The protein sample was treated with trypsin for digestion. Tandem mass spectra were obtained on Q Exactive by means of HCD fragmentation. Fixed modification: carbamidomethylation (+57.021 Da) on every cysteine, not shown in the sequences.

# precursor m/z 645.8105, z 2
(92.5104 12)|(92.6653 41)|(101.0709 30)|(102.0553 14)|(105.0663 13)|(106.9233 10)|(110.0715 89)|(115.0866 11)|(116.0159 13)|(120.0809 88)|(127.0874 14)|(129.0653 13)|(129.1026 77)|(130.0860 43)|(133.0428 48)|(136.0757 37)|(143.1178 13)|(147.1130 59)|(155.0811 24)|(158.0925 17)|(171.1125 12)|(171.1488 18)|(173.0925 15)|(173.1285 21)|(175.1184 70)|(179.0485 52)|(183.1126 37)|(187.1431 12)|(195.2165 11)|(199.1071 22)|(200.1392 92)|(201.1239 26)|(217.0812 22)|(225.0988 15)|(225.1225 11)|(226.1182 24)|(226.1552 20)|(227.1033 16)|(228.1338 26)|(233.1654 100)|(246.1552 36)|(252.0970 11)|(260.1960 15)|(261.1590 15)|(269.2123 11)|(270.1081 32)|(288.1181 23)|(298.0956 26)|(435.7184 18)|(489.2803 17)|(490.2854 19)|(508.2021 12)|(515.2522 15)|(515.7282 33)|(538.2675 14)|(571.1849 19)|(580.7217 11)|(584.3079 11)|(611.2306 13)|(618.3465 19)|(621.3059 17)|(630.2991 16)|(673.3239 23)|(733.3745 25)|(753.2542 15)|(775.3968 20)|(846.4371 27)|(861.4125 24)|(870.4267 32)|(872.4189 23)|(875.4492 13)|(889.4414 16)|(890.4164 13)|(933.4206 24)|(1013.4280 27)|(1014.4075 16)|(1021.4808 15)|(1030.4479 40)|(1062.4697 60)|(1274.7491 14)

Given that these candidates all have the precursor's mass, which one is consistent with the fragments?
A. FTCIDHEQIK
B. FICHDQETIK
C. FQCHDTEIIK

B = FICHDQETIK.

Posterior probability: 99%
Assignments: {"101.0709": "imm. Q", "102.0553": "imm. E", "110.0715": "imm. H", "120.0809": "imm. F", "129.1026": "y1-H2O", "130.0860": "y1-NH3", "133.0428": "imm. C(cam)", "147.1130": "y1", "233.1654": "a2", "260.1960": "y2", "261.1590": "b2", "435.7184": "y7 2+", "490.2854": "y4", "515.7282": "y8 2+", "618.3465": "y5", "733.3745": "y6", "870.4267": "y7", "1013.4280": "b8-H2O", "1014.4075": "b8-NH3", "1030.4479": "y8"}